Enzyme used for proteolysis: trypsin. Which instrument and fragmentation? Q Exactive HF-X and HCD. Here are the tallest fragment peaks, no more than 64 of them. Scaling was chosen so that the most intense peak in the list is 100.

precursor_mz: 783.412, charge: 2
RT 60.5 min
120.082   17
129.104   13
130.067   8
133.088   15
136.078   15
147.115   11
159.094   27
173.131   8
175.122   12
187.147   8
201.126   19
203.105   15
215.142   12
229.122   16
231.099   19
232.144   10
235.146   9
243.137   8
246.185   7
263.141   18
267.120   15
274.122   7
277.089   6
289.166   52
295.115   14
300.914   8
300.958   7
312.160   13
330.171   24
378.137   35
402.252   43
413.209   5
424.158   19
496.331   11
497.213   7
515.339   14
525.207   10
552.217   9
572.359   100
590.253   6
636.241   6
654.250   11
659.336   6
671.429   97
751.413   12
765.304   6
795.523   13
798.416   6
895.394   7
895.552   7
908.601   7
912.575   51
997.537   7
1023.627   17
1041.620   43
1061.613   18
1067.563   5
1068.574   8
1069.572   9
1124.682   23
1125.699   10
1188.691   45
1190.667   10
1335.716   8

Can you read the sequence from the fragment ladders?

The precursor is at m/z 783.412, its charge is 2+, and its neutral mass is 1564.809 Da.

y ions, from the C-terminus, starting at water plus a proton (19.018):
y1 175.122: +156.104 = R
y2 232.144: +57.022 = G
y3 289.166: +57.022 = G
y4 402.252: +113.086 = L/I
y5 515.339: +113.087 = L/I
y6 572.359: +57.020 = G
y7 671.429: +99.070 = V
y9 912.575: +241.146 = maybe L/I + Q; order not shown
y10 1041.620: +129.045 = E
y11 1188.691: +147.071 = F
y12 1335.716: +147.025 = M(+15.99)
End of the y ladder to MH+: 230.10 = maybe E + T, or M + V; order not shown

b ions: N-terminus first, starting mass one proton (1.007):
b2 231.099: +230.092 = maybe E + T, or M + V; order not shown
b3 378.137: +147.038 = M(+15.99)
b4 525.207: +147.070 = F
b5 654.250: +129.043 = E
b7 895.394: +241.144 = maybe L/I + Q; order not shown

The steps fix {230.092}M(ox)FE{241.144}VGLLGGR, where a mass stands for residues that they leave open. Read L as L or I.

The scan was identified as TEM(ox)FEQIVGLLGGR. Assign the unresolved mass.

Gap 230.092 -> TE (230.090)
Gap 241.144 -> QI (241.143)
Peptide mass: 1564.792 Da (calculated).

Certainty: 99%
Fragment ions:
ion	m/z
imm(F)	120.082
y_1	175.122
a_2	203.105
b_2	231.099
y_2	232.144
internal M(ox)F-CO	267.120
internal EM(ox)	277.089
y_3	289.166
internal M(ox)F	295.115
b_3	378.137
y_4	402.252
internal EM(ox)F	424.158
a_4	497.213
y_5	515.339
b_4	525.207
internal M(ox)FEQ	552.217
y_6	572.359
b_5-CH4SO	590.253
b_5-H2O	636.241
b_5	654.250
y_7	671.429
prec-CH4SO 2+	751.413
b_7	895.394
y_9-NH3	895.552
y_9	912.575
y_10	1041.620
y_11	1188.691
y_12	1335.716